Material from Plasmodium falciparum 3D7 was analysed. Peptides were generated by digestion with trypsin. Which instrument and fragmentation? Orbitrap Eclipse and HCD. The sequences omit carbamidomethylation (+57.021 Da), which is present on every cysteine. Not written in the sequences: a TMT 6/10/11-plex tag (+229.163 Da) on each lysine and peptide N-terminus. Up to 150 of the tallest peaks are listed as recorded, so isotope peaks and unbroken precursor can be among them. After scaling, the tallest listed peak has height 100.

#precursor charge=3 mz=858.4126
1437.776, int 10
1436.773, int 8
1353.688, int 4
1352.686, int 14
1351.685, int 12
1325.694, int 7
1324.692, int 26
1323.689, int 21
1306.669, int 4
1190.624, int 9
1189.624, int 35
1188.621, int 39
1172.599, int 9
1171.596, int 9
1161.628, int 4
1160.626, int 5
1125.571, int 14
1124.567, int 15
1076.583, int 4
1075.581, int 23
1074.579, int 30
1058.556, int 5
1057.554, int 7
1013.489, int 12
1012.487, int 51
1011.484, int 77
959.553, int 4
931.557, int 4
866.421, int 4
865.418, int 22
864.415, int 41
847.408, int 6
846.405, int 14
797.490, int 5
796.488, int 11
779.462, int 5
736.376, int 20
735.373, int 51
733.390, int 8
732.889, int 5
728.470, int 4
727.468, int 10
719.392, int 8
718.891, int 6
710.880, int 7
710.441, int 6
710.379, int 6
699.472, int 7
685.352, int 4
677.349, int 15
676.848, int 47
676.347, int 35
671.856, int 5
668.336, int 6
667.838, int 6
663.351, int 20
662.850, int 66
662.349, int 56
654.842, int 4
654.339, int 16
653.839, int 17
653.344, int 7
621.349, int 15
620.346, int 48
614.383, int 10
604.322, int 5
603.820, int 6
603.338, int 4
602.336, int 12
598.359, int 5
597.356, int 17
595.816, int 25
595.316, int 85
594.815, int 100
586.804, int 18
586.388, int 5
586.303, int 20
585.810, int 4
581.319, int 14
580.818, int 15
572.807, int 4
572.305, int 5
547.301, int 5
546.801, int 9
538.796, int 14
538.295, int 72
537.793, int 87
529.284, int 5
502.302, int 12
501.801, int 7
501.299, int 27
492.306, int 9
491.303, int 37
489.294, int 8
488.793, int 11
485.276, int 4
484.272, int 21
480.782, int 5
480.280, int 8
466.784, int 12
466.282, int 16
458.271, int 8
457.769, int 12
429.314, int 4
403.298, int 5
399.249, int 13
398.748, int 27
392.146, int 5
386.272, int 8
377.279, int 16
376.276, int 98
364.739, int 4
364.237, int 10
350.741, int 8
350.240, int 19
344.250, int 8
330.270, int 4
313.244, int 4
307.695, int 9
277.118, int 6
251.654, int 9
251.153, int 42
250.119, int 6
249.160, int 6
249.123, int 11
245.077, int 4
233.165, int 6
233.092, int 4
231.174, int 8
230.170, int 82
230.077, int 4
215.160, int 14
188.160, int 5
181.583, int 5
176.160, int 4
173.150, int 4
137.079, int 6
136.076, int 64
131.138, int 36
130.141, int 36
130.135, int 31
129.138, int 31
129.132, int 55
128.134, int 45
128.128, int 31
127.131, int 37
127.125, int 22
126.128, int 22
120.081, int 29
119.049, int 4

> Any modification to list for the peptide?
Yes. Modification entry: phosphorylation on S5.

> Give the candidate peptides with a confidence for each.
RDIIS[Phospho]YDNYIFEDEDK [0.99]

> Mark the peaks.
120.081: imm F, 126.128: reporter ion, 127.125: reporter ion, 127.131: reporter ion, 128.128: reporter ion, 128.134: reporter ion, 129.132: reporter ion, 129.138: reporter ion, 130.135: reporter ion, 130.141: reporter ion, 131.138: reporter ion, 136.076: imm Y, 137.079: imm Y 13C, 230.077: DN internal, 230.170: intact tag, 231.174: intact tag 13C, 245.077: ED internal, 249.123: FE-CO internal, 251.153: b2++, 251.654: b2++ 13C, 277.118: FE internal, 307.695: b3++, 364.237: b4++, 364.739: b4++ 13C, 376.276: y1+, 377.279: y1+ 13C, 386.272: b1+, 392.146: FED internal, 398.748: b5-H3PO4++, 399.249: b5-H3PO4++ 13C, 480.280: b6-H3PO4++, 480.782: b6-H3PO4++ 13C, 484.272: b2-NH3+, 485.276: b2-NH3+ 13C, 491.303: y2+, 492.306: y2+ 13C, 501.299: b2+, 502.302: b2+ 13C, 537.793: b7-H3PO4++, 538.295: b7-H3PO4++ 13C, 538.796: b7-H3PO4++ 13C2, 586.388: a3+, 594.815: b8-H3PO4++, 595.316: b8-H3PO4++ 13C, 595.816: b8-H3PO4++ 13C2, 597.356: b3-NH3+, 598.359: b3-NH3+ 13C, 602.336: y3-H2O+, 603.338: y3-H2O+ 13C, 614.383: b3+, 620.346: y3+, 621.349: y3+ 13C, 676.347: b9-H3PO4++, 676.848: b9-H3PO4++ 13C, 677.349: b9-H3PO4++ 13C2, 699.472: a4+, 710.441: b4-NH3+, 727.468: b4+, 728.470: b4+ 13C, 732.889: b10-H3PO4++, 733.390: b10-H3PO4++ 13C, 735.373: y4+, 736.376: y4+ 13C, 796.488: b5-H3PO4+, 797.490: b5-H3PO4+ 13C, 846.405: y5-H2O+, 847.408: y5-H2O+ 13C, 864.415: y5+, 865.418: y5+ 13C, 866.421: y5+ 13C2, 959.553: b6-H3PO4+, 1011.484: y6+, 1012.487: y6+ 13C, 1013.489: y6+ 13C2, 1074.579: b7-H3PO4+, 1075.581: b7-H3PO4+ 13C, 1076.583: b7-H3PO4+ 13C2, 1124.567: y7+, 1125.571: y7+ 13C, 1188.621: b8-H3PO4+, 1189.624: b8-H3PO4+ 13C, 1190.624: b8-H3PO4+ 13C2, 1351.685: b9-H3PO4+, 1352.686: b9-H3PO4+ 13C, 1353.688: b9-H3PO4+ 13C2

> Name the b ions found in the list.
b1, b2, b3 and b4.